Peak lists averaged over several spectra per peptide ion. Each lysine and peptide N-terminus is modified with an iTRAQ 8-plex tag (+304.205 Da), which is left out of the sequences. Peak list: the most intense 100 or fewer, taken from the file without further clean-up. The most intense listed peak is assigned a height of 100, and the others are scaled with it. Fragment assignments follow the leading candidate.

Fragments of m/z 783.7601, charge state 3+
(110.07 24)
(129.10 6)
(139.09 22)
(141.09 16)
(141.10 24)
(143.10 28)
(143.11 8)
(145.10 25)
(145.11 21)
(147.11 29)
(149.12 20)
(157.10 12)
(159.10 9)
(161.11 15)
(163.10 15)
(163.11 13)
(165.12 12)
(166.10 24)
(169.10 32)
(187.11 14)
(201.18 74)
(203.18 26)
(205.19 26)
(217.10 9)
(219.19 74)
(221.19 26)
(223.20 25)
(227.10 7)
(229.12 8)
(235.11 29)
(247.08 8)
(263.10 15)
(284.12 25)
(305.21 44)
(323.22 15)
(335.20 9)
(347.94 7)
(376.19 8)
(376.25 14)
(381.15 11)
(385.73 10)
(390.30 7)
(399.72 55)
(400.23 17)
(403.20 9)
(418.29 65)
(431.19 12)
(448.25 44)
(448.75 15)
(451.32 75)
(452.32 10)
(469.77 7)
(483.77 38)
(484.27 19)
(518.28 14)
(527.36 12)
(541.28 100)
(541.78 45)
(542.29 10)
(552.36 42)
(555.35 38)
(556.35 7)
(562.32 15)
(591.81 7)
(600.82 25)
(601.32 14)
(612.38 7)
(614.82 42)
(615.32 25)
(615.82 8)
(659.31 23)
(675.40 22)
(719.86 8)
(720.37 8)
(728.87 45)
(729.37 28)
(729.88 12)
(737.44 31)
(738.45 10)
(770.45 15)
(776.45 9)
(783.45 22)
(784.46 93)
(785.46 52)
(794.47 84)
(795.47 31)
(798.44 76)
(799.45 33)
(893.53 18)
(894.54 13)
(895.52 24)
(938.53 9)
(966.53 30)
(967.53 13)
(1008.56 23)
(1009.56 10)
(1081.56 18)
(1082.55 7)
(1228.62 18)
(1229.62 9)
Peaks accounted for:
imm(H): 110.07
int(VG-CO): 129.10
int(PA-CO): 141.10
int(VG): 157.10
int(PA): 169.10
int(EP): 227.10
int(LD): 229.12
int(N[Deamidated]F-CO): 235.11
int(N[Deamidated]F): 263.10
int(GEP): 284.12
whole tag: 305.21
b4++: 335.20
int(N[Deamidated]FL): 376.19
int(HGGE): 381.15
a1: 390.30
b5++: 399.72
b5++ 13C: 400.23
b1: 418.29
int(PAN[Deamidated]F): 431.19
b6++: 448.25
b6++ 13C: 448.75
y1: 451.32
y1 13C: 452.32
b7++: 483.77
b7++ 13C: 484.27
a2: 527.36
b8++: 541.28
b8++ 13C: 541.78
b8++ 13C2: 542.29
y2: 552.36
b2: 555.35
b2 13C: 556.35
b3: 612.38
b9++: 614.82
b9++ 13C: 615.32
b9++ 13C2: 615.82
int(PAN[Deamidated]FLD): 659.31
b11-H2O++: 719.86
b11-H2O++ 13C: 720.37
b11++: 728.87
b11++ 13C: 729.37
b11++ 13C2: 729.88
y5: 737.44
y5 13C: 738.45
a5: 770.45
y6-H2O: 776.45
y6: 794.47
y6 13C: 795.47
b5: 798.44
b5 13C: 799.45
y7: 893.53
y7 13C: 894.54
a7: 938.53
b7: 966.53
b7 13C: 967.53
y8: 1008.56
y8 13C: 1009.56
b8: 1081.56
b8 13C: 1082.55
b9: 1228.62
b9 13C: 1229.62
Proposed peptide: LHGGEPAN[Deamidated]FLDVGGGATK
Est. probability: 99%
Close rivals: n/a
Molecular formula: C90[13C]14H165N27[15N]2O32 | Monoisotopic mass: 2348.2586 Da | Explained intensity: 63% | Taxon: Escherichia coli | Order not shown by the fragments: G14-A16

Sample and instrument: Taxon: Escherichia coli. Ions fragmented via HCD.